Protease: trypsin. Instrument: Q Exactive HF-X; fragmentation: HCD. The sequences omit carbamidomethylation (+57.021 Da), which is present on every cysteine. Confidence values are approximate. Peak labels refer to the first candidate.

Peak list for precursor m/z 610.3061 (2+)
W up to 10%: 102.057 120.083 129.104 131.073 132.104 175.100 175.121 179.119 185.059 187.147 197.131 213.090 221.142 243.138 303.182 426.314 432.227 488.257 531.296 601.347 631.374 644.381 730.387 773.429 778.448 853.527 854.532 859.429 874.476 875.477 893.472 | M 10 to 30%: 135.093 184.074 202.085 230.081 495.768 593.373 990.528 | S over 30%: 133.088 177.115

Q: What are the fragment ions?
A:
mz,ion
495.77,y(8)^2+
230.08,b(2)
202.09,a(2)
990.53,y(8)
243.14,y(2)-H2O
132.10,y(1)
730.39,internal PDFKLE
778.45,y(6)
120.08,F immonium
488.26,internal PDFK
601.35,internal PDFKL
893.47,y(7)
102.06,E immonium
631.37,y(5)

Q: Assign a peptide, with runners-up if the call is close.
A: NDPDFKLEEI
ID confidence: very high, 99%
Further peaks fit a co-eluting peptide: KLLAPGTTAVTELVEQR/3 at m/z 609.36, with y(1) 175.12, y(2) 303.18, b(4) 426.31, y(3) 432.23, y(4) 531.30, y(5) 644.38, y(6) 773.43, b(9) 853.53, y(7) 874.48